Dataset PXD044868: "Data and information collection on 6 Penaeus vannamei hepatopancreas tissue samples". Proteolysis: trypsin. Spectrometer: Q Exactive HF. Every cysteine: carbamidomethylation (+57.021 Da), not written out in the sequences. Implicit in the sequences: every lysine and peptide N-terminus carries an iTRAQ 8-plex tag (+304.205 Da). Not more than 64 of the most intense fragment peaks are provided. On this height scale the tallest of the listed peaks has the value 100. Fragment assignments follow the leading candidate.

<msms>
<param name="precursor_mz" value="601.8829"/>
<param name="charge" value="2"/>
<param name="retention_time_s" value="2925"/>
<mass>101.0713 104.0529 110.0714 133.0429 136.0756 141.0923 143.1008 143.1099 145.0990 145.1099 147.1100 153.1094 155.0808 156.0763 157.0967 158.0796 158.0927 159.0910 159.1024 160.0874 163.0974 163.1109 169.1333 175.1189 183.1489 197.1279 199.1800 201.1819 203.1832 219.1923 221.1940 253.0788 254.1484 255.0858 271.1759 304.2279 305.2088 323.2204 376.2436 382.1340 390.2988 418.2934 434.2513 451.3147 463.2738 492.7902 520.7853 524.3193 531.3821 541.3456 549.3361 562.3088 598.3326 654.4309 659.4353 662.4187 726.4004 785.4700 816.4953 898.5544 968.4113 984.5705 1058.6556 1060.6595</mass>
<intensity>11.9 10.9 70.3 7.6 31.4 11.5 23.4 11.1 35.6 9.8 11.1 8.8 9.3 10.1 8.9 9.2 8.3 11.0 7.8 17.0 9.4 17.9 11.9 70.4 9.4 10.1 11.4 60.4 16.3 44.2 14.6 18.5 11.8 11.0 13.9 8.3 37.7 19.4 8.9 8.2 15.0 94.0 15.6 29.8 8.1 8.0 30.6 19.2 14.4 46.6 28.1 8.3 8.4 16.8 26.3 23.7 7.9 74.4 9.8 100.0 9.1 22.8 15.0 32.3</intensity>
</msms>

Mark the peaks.
y1 +R (175.1189); y5 (541.3456); y5++ (271.1759); y6 +L (654.4309); y7 +M (785.4700); b1 +I (418.2934); b2 +M (549.3361); b3 +L (662.4187); b5 +PG (816.4953); y1-NH3 (158.0927); y5-NH3 (524.3193); a1 (390.2988); internal-PGV (254.1484); M immonium (104.0529)

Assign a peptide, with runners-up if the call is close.
IMLPGVLR, 95%

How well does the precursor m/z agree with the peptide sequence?
Calculated m/z: 601.8835; error: -0.9 ppm.

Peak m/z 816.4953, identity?
m/z 816.4953 represents b5, namely the first 5 residues (IMLPG), charge 1+.